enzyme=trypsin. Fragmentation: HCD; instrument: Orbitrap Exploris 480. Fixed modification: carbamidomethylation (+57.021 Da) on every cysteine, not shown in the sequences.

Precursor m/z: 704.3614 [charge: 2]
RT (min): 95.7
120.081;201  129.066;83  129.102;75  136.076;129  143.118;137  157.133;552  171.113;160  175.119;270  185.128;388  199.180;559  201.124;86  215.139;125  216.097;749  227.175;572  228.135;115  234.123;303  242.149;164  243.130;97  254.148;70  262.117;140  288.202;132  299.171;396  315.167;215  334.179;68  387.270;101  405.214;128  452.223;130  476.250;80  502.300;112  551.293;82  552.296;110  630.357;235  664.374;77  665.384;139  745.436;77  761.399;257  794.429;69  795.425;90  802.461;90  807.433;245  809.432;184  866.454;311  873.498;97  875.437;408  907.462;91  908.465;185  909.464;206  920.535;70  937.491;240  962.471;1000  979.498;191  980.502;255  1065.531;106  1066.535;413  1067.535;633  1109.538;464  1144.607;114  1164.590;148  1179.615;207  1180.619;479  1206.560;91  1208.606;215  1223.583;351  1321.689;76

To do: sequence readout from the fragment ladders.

In neutral form, the 2+ precursor at m/z 704.3614 has a mass of 1406.708 Da.

Take water plus a proton (19.018) as the start and read the y series from the C-terminus:
y1 175.119: +156.101 = R
y2 288.202: +113.083 = L/I
y3 387.270: +99.068 = V
y4 502.300: +115.030 = D
y5 630.357: +128.057 = Q
y6 761.399: +131.042 = M
y7 875.437: +114.038 = N
y8 962.471: +87.034 = S
y9 1109.538: +147.067 = F
y10 1223.583: +114.045 = N
Remaining mass between the last y ion and MH+: 184.13 = perhaps A + L/I (order unknown)

Take a proton (1.007) as the start and read the b series from the N-terminus:
b2 185.128: +184.121 = perhaps A + L/I (order unknown)
b3 299.171: +114.043 = N

Result: [184.121 Da]NFSNMQDVLR, incomplete where a mass is shown. Any L could be I.

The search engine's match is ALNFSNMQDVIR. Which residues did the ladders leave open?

The gap of 184.121 is AL, calculated 184.121.
The peptide's calculated mass is 1406.698 Da.

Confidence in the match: fairly confident
Marked peaks: 175.119 is y1 | 288.202 is y2 | 387.270 is y3 | 502.300 is y4 | 630.357 is y5 | 761.399 is y6 | 875.437 is y7 | 962.471 is y8 | 1109.538 is y9 | 1223.583 is y10 | 185.128 is b2 | 299.171 is b3 | 1206.560 is y10-NH3 | 157.133 is a2 | 120.081 is immonium F
Probable co-eluting peptide: TNVAGIYAIGDVAGPPM[Oxidation]LAHK, charge 3, m/z 704.37; its peaks: 216.097 is b2 | 315.167 is b3 | 809.432 is y7 | 866.454 is y8 | 937.491 is y9 | 1208.606 is y12 | 1321.689 is y13